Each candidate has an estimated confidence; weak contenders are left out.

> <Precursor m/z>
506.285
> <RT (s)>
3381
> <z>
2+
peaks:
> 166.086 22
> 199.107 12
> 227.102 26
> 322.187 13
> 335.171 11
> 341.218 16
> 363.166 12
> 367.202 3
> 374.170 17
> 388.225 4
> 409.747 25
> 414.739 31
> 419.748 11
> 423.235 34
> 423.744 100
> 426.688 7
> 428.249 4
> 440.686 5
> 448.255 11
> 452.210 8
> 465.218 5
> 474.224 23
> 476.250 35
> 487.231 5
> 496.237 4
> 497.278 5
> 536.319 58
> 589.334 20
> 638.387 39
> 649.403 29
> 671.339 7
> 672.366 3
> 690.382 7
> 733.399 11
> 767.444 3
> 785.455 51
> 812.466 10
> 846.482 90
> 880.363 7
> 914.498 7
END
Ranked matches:
#1 AGAYILTRF [99%]
PTMs: none
Elemental formula: C48H74N12O12
Share of listed intensity explained: 62%
Cleavages seen: 6 of 8
Source protein: Protein NDRG1 (NDRG1, Q92597)
Species: Homo sapiens
Annotation:
  166.086 y1
  322.187 y2
  335.171 a4
  363.166 b4
  414.739 b8-H2O^2
  423.235 y3
  423.744 b8^2
  448.255 a5
  476.250 b5
  497.278 precursor-H2O^2
  536.319 y4
  589.334 b6
  649.403 y5
  672.366 b7-H2O
  690.382 b7
  812.466 y6
  846.482 b8

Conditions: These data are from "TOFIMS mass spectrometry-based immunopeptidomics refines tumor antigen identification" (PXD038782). Sample: Homo sapiens. The peptides were not produced by a protease digestion step. The fragmentation method was CID.